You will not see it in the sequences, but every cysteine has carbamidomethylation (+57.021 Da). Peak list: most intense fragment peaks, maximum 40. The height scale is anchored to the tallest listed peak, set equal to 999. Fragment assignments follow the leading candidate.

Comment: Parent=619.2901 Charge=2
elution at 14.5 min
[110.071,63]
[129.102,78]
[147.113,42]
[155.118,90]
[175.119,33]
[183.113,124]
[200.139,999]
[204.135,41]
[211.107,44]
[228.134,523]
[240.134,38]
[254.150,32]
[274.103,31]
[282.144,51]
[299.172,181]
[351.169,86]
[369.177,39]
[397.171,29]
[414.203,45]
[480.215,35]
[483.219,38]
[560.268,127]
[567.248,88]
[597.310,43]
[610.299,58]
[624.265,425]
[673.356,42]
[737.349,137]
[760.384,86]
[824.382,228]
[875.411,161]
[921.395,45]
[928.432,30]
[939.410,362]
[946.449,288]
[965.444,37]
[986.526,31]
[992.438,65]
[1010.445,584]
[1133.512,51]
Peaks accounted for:
129.102: y1-H2O
147.113: y1
200.139: a2
204.135: y2
211.107: b2-NH3
228.134: b2
274.103: int ADS
282.144: b3-NH3
299.172: b3
351.169: y3
369.177: y7 2+
397.171: b4-NH3
414.203: b4
480.215: y4
483.219: b5-H2O
560.268: y6-CH4SO
567.248: y5
624.265: y6
673.356: y7-CH4SO
737.349: y7
760.384: y8-CH4SO
824.382: y8
875.411: y9-CH4SO
921.395: y9-H2O
939.410: y9
946.449: y10-CH4SO
992.438: y10-H2O
1010.445: y10
Top hit: NLADSIGSEM(+15.99)GK
Match confidence: 99%
Matched intensity: 89%; Backbone bonds with an ion: 10 of 11; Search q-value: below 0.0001; Observed mass: 1236.566 Da

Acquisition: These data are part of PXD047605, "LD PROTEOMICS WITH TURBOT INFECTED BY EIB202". This one is from Scophthalmus maximus. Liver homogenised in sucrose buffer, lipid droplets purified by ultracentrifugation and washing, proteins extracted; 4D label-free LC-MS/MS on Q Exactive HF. Sample conditions: material: liver lipid droplets; time: 48 hours post-injection; treatment: PBS injection (control). Digestion enzyme: trypsin. Instrument = Q Exactive HF; fragmentation = HCD.